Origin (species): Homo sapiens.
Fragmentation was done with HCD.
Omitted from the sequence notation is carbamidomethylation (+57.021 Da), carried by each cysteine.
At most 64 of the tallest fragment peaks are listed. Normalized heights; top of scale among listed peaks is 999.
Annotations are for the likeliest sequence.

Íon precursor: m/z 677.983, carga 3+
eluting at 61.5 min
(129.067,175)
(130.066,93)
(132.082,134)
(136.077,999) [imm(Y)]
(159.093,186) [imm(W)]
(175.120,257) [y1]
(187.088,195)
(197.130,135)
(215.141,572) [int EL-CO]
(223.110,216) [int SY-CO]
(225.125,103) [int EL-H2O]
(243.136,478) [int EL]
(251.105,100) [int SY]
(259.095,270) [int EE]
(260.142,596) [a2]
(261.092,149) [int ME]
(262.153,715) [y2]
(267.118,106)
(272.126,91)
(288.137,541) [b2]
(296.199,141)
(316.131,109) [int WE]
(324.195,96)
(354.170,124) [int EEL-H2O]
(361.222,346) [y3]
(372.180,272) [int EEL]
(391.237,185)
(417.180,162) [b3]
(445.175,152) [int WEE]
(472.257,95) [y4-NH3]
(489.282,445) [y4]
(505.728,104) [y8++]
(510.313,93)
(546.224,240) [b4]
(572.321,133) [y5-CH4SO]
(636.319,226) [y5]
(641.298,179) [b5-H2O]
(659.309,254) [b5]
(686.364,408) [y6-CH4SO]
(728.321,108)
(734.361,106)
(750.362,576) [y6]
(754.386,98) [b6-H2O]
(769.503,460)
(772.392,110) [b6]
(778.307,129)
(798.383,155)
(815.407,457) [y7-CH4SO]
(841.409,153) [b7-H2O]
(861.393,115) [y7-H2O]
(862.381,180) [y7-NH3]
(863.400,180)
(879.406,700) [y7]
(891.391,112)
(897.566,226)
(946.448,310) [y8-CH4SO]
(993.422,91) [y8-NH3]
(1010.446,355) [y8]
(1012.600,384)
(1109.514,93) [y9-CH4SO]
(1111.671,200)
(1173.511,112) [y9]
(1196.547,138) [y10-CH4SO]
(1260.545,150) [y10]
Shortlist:
1. TWEELLSYMENM[Oxidation]QVSR (confidence 0.99)
Mods: oxidation on M12
Formula: C87H134N22O30S2
Theoretical neutral mass: 2030.9078 Da
Intensity explained: 78%
Measured neutral mass: 2030.927 Da